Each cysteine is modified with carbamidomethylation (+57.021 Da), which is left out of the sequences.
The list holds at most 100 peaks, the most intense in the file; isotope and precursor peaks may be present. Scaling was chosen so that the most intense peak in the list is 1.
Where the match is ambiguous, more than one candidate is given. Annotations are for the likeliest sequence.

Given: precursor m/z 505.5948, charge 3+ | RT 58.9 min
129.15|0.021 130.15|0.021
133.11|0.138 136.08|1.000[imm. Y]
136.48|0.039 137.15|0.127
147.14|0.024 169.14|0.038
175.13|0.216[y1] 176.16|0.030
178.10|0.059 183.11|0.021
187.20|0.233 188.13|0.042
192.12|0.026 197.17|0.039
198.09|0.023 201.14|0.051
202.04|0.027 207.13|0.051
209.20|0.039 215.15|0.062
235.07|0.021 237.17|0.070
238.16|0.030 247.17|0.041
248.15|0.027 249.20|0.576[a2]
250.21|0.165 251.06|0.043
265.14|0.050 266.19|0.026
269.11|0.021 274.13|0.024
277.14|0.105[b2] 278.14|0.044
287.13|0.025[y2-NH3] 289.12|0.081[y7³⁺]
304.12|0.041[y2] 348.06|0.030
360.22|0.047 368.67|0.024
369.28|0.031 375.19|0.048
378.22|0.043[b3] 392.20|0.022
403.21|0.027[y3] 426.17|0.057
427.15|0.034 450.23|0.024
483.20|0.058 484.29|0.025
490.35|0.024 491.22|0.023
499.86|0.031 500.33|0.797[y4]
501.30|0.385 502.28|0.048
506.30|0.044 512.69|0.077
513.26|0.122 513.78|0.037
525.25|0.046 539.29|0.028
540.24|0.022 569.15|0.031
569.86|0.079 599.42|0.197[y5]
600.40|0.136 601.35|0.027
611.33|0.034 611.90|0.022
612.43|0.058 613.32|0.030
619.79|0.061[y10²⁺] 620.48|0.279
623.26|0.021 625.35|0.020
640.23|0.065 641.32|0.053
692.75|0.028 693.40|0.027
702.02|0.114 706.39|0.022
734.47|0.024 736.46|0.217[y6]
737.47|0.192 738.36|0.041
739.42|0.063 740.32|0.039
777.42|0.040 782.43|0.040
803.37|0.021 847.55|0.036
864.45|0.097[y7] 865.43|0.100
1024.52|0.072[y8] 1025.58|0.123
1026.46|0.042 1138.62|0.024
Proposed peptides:
#1 LYTLCQHVPVER (0.99)
Molecular formula: C67H107N19O19S
Calculated monoisotopic mass: 1513.7711 Da
Error: -5.6 ppm
Intensity explained: 43%
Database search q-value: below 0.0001

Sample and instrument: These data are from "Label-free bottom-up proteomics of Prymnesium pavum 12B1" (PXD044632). Sample source (organism): Prymnesium parvum. The protease used was trypsin. Spectra were acquired by HCD fragmentation; the instrument was Orbitrap Fusion. Fragments were measured at unit resolution, so match them within 0.5 m/z.